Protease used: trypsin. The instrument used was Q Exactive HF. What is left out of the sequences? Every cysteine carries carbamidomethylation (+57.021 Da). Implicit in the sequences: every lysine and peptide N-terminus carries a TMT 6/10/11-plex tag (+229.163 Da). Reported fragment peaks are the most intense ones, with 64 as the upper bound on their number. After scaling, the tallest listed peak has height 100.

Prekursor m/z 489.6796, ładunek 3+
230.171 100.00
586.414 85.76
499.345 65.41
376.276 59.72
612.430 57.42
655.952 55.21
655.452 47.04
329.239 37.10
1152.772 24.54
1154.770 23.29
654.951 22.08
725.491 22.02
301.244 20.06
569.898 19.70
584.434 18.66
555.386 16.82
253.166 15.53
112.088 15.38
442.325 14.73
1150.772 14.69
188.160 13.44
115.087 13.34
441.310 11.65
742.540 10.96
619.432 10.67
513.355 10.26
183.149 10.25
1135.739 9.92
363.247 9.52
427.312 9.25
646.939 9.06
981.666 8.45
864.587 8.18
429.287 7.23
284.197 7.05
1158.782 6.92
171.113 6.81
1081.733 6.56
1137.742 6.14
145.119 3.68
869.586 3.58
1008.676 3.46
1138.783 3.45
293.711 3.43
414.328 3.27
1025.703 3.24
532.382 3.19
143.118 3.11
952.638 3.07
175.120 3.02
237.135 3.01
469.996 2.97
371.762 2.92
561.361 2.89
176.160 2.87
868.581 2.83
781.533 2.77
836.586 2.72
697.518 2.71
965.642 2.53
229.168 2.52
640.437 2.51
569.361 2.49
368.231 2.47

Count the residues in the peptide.
It contains 9 residues.

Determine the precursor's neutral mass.
The value is 1466.017 Da, the product of (m/z − 1.00728) and 3.

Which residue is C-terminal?
Lysine (K).

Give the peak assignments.
376.276 (y1 +K) | 586.414 (y3 +PL) | 293.711 (y3²⁺) | 371.762 (y4²⁺ +R) | 1025.703 (y7 +GLL) | 513.355 (y7²⁺) | 1138.783 (y8 +I) | 569.898 (y8²⁺) | 329.239 (b1 +V) | 442.325 (b2 +I) | 499.345 (b3 +G) | 612.430 (b4 +L) | 441.310 (b6²⁺ +LR) | 725.491 (y4-NH3) | 363.247 (y4-NH3²⁺) | 1008.676 (y7-NH3) | 864.587 (b6-NH3) | 301.244 (a1) | 414.328 (a2) | 584.434 (a4) | 143.118 (internal-IG-CO) | 171.113 (internal-IG) | 284.197 (internal-IGL) | 112.088 (immonium R-NH3) | 230.171 (cleaved tag)

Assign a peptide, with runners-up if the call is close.
VIGLLRPLK (very high)

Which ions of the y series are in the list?
y1, y3, y4, y7 and y8.

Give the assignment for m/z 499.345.
The peak at m/z 499.345 belongs to b3, i.e. the first 3 residues (VIG), charge 1+.

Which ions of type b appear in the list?
b1, b2, b3, b4 and b6.